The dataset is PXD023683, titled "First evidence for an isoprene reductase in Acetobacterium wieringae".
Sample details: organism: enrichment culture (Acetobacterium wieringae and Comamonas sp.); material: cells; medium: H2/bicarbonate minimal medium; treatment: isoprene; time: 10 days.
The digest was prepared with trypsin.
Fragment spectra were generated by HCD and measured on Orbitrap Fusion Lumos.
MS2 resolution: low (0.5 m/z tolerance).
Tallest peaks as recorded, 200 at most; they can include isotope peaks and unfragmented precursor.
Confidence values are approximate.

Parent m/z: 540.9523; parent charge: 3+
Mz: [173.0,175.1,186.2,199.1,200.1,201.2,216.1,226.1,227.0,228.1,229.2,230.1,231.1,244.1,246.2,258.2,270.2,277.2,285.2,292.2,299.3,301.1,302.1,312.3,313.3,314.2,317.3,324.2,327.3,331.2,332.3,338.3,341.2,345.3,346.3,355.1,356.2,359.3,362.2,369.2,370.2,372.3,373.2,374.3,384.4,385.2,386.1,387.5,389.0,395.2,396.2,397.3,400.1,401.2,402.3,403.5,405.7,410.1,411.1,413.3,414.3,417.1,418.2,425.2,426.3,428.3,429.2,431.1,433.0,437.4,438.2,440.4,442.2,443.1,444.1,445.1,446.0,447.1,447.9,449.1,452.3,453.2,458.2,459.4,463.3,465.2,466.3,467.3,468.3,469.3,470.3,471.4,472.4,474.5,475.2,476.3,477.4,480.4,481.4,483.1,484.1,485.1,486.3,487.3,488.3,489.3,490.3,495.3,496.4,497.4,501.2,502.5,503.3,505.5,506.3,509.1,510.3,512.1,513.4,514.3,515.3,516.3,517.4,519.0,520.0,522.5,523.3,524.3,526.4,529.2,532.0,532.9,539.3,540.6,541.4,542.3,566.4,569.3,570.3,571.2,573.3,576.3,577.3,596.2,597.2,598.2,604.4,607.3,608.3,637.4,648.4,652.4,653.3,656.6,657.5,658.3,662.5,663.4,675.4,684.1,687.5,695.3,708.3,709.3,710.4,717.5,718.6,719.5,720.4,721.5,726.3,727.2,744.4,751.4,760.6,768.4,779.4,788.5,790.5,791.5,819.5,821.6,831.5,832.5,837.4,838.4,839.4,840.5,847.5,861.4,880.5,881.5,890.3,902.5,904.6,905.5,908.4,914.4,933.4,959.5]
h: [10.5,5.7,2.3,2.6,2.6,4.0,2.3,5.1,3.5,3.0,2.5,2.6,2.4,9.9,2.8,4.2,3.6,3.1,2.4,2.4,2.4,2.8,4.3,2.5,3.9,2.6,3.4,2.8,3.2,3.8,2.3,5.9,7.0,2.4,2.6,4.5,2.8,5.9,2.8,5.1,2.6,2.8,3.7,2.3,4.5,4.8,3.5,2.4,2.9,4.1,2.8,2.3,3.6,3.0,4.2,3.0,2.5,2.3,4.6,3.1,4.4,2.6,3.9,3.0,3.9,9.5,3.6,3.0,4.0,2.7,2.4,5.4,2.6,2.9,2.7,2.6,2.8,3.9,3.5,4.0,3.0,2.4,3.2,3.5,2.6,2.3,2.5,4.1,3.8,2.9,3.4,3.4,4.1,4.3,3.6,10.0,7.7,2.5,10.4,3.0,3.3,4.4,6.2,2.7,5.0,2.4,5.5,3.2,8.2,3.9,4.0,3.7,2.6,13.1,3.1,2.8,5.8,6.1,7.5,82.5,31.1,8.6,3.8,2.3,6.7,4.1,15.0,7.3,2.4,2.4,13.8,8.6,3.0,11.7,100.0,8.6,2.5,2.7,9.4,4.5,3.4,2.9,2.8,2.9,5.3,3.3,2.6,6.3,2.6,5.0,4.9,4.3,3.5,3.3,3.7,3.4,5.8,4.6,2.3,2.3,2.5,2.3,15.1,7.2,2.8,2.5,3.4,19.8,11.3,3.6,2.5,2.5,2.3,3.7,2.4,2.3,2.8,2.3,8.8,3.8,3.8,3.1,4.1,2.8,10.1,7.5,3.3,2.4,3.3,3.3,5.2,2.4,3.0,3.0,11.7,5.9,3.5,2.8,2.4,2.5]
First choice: DKGIVGM[Oxidation]GGAGFPTAVK
Match confidence: secure, 99%
Modifications: oxidation on M7
Calculated monoisotopic mass: 1619.8341 Da
Error: +0.6 ppm
Share of listed intensity explained: 16%
Bonds covered: 12 of 16
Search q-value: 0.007
Precursor neutral mass: 1619.835 Da
Residues whose order the peaks leave open: D1-K2, G3-I4, P13-T14, V16-K17
Assignments:
- b2, 244.1
- y2, 246.2
- y3, 317.3
- b4, 414.3
- b5-NH3, 496.4
- b5, 513.4
- y5, 515.3
- y5 13C, 516.3
- b6, 570.3
- b6 13C, 571.2
- y7, 719.5
- y7 13C, 720.4
- y8, 790.5
- y8 13C, 791.5
- b9, 831.5
- b9 13C, 832.5
- y9, 847.5
- b10, 902.5
- y10, 904.6
- y10 13C, 905.5
- b11, 959.5